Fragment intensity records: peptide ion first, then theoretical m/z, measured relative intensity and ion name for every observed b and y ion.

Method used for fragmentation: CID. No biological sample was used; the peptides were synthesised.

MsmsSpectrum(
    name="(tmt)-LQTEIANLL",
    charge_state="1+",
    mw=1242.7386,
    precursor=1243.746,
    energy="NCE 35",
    masses=[471.313, 572.361, 701.403, 814.487, 885.524, 999.567, 1112.651],
    heights=[9, 8, 52, 51, 45, 76, 100],
    assignment=["b2+", "b3+", "b4+", "b5+", "b6+", "b7+", "b8+"]
)

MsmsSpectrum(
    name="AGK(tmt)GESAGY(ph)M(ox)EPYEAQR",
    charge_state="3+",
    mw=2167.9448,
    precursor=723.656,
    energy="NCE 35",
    masses=[303.178, 336.698, 374.215, 380.214, 382.190, 415.732, 444.243, 446.712, 486.324, 503.257, 520.229, 543.345, 565.758, 639.275, 641.744, 666.321, 670.255, 672.388, 703.797, 705.773, 749.289, 752.323, 759.420, 763.373, 813.811, 830.457, 833.855, 842.321, 887.478, 892.416, 898.376, 933.895, 997.924, 1020.950, 1039.451, 1049.461, 1130.508, 1282.481, 1339.502, 1406.586, 1497.572],
    heights=[9, 3, 21, 2, 3, 8, 4, 4, 11, 19, 6, 7, 25, 18, 4, 17, 38, 45, 61, 51, 19, 2, 19, 100, 3, 32, 10, 4, 9, 27, 27, 13, 24, 2, 25, 1, 6, 7, 11, 3, 1],
    assignment=["y2+", "b5++", "y3+", "b6++", "y6++", "b7++", "b8++", "y7++", "b3+", "y4+", "y8++", "b4+", "b9++", "b10++", "y9++", "y5+", "y10++", "b5+", "b11++", "y11++", "y12++", "b12++", "b6+", "y6+", "y13++", "b7+", "b13++", "y14++", "b8+", "y7+", "b14++", "b15++", "b16++", "y15++", "y8+", "y16++", "b9+", "y9+", "y10+", "b11+", "y12+"]
)

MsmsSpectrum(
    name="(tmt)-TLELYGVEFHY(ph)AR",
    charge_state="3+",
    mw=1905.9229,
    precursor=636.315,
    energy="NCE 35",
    masses=[245.096, 246.156, 313.626, 331.218, 387.160, 444.302, 451.681, 489.186, 501.216, 529.726, 573.345, 611.258, 626.245, 667.800, 686.429, 709.880, 732.321, 773.313, 788.863, 831.394, 849.492, 866.913, 902.356, 906.513, 1001.424, 1005.582, 1058.446, 1134.624, 1221.509, 1281.693],
    heights=[1, 7, 33, 4, 49, 9, 25, 85, 40, 50, 60, 50, 74, 32, 88, 19, 14, 89, 6, 24, 44, 27, 28, 100, 10, 31, 20, 33, 3, 10],
    assignment=["y3++", "y2+", "y4++", "b1+", "y5++", "b2+", "y6++", "y3+", "y7++", "y8++", "b3+", "y9++", "y4+", "y10++", "b4+", "b10++", "y11++", "y5+", "y12++", "b11++", "b5+", "b12++", "y6+", "b6+", "y7+", "b7+", "y8+", "b8+", "y9+", "b9+"]
)

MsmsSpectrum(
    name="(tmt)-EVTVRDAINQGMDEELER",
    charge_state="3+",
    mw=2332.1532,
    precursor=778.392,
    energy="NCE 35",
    masses=[304.162, 359.213, 407.753, 417.246, 458.281, 465.266, 500.785, 546.288, 557.327, 559.329, 610.764, 614.348, 658.397, 667.306, 675.331, 678.378, 702.825, 706.888, 760.338, 790.358, 814.498, 829.922, 838.389, 887.923, 894.443, 921.398, 929.525, 938.447, 958.965, 978.420, 987.981, 1000.562, 1015.507, 1080.028, 1106.478, 1113.646, 1220.521, 1227.689, 1333.605, 1404.642],
    heights=[1, 5, 3, 9, 3, 19, 5, 11, 6, 6, 1, 10, 10, 4, 40, 7, 2, 11, 9, 5, 2, 100, 3, 4, 24, 5, 9, 6, 47, 16, 18, 2, 13, 20, 3, 4, 6, 2, 2, 6],
    assignment=["y2+", "b1+", "b5++", "y3+", "b2+", "b6++", "b7++", "y4+", "b8++", "b3+", "y10++", "b9++", "b4+", "y11++", "y5+", "b10++", "y12++", "b11++", "y13++", "y6+", "b5+", "b13++", "y14++", "y15++", "b14++", "y7+", "b6+", "y16++", "b15++", "y8+", "y17++", "b7+", "b16++", "b17++", "y9+", "b8+", "y10+", "b9+", "y11+", "y12+"]
)

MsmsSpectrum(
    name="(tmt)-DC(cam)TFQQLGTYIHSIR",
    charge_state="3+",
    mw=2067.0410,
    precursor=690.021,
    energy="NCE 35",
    masses=[256.651, 288.203, 313.193, 345.197, 375.235, 394.724, 445.248, 473.759, 505.228, 512.294, 530.301, 594.330, 606.275, 625.378, 658.359, 753.344, 788.441, 847.414, 862.433, 881.402, 889.489, 890.930, 946.510, 947.472, 1009.461, 1059.595, 1122.545, 1179.567, 1187.653, 1280.614, 1315.712, 1443.678, 1556.762],
    heights=[8, 3, 2, 7, 16, 5, 7, 12, 49, 38, 13, 5, 46, 30, 10, 56, 27, 23, 7, 32, 21, 17, 100, 63, 37, 23, 12, 4, 7, 3, 1, 1, 2],
    assignment=["y4++", "y2+", "y5++", "b1+", "y3+", "y6++", "y7++", "y8++", "b2+", "y4+", "y9++", "y10++", "b3+", "y5+", "y11++", "b4+", "y6+", "b12++", "y14++", "b5+", "y7+", "b13++", "y8+", "b14++", "b6+", "y9+", "b7+", "b8+", "y10+", "b9+", "y11+", "b10+", "b11+"]
)

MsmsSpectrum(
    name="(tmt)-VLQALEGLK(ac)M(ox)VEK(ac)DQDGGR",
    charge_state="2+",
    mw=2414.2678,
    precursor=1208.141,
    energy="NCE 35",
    masses=[404.189, 442.323, 523.249, 532.247, 570.381, 596.767, 612.382, 641.418, 647.274, 681.820, 685.899, 735.434, 754.502, 817.380, 831.394, 883.545, 885.008, 940.567, 942.521, 946.422, 987.483, 1044.026, 1045.491, 1053.651, 1064.064, 1092.575, 1121.085, 1192.526, 1223.756, 1362.632, 1370.792, 1469.860, 1475.716, 1532.737, 1598.902, 1661.780, 1769.008, 1774.864, 1845.901, 1884.035],
    heights=[4, 15, 2, 26, 50, 3, 3, 52, 14, 2, 6, 2, 39, 37, 6, 87, 100, 28, 5, 31, 1, 9, 19, 42, 10, 5, 6, 17, 36, 30, 14, 56, 5, 38, 38, 7, 2, 11, 2, 8],
    assignment=["y4+", "b2+", "y9++", "y5+", "b3+", "y10++", "b9++", "b4+", "y6+", "y11++", "b10++", "b11++", "b5+", "y7+", "y14++", "b6+", "b13++", "b7+", "b14++", "y8+", "y17++", "y18++", "y9+", "b8+", "b16++", "b17++", "b18++", "y10+", "b9+", "y11+", "b10+", "b11+", "y12+", "y13+", "b12+", "y14+", "b13+", "y15+", "y16+", "b14+"]
)